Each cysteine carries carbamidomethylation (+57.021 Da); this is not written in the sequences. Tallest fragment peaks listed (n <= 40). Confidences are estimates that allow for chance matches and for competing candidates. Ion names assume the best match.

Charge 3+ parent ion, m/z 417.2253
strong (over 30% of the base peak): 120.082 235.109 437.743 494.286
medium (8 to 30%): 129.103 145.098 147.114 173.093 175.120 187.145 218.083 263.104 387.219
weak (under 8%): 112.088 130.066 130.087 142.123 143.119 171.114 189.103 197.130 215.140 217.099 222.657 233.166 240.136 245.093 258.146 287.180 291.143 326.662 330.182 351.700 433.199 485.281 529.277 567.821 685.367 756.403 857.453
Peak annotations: 175.120 y1+ | 222.657 y3++ | 287.180 y4++ | 351.700 y5++ | 387.219 y6++ | 437.743 y7++ | 494.286 y8++ | 567.821 y9++ | 263.104 b2+ | 685.367 y5-NH3+ | 756.403 y6-NH3+ | 857.453 y7-NH3+ | 485.281 y8-H2O++ | 245.093 b2-H2O+ | 529.277 b9-H2O++ | 235.109 a2+ | 145.098 int. TA-CO | 173.093 int. TA | 187.145 int. IT-CO | 197.130 int. IT-H2O | 215.140 int. IT | 112.088 Imm-R-NH3 | 120.082 Imm-F
Top candidate: N[+0.9840]FITAEELRR (0.99)
Modified residues: deamidation on N1 | Calculated monoisotopic mass: 1248.6463 Da | Matched intensity: 81% | From protein: Alpha-actinin-4 (ACTN4, O43707) | Residues: 860-869

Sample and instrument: Material from Homo sapiens was analysed. Sample details: method: Q Exactive, LC-MS/MS. Enzyme used for proteolysis: trypsin. MS/MS fragmentation: HCD.